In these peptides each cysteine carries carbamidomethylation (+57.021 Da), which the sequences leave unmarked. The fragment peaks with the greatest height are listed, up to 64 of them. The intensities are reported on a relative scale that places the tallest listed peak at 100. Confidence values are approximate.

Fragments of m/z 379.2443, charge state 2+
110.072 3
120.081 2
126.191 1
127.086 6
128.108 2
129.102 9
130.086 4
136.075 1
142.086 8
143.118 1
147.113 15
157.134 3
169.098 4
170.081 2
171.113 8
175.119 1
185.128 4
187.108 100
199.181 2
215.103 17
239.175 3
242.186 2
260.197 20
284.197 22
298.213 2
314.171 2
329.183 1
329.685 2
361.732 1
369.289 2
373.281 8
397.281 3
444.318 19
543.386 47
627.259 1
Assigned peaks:
y1-H2O	129.102
y1-NH3	130.086
int(VA-CO)	143.118
y1	147.113
int(AL-CO)	157.134
int(VA)	171.113
int(AL)	185.128
a2	187.108
b2	215.103
y2-H2O	242.186
y2	260.197
int(VAL)	284.197
int(ALL)	298.213
b3	314.171
y3	373.281
int(VALL)	397.281
y4	444.318
y5	543.386
Putative peptide: DVVALLK
Assignment confidence: very strong, 99%
Mods: none
Monoisotopic mass: 756.4745 Da
Matched intensity: 87%
Backbone bonds with an ion: 5 of 6
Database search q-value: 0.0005
Source protein: COX3 mRNA-specific translational activator PET494 (PET494, P07390)
Taxon: Saccharomyces cerevisiae
Measured neutral mass: 756.474 Da

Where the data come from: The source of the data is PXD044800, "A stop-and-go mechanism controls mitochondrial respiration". Origin (species): Saccharomyces cerevisiae. The sample: material: mitochondria. Proteins were cut into peptides with trypsin. Data acquired on Orbitrap Exploris 480.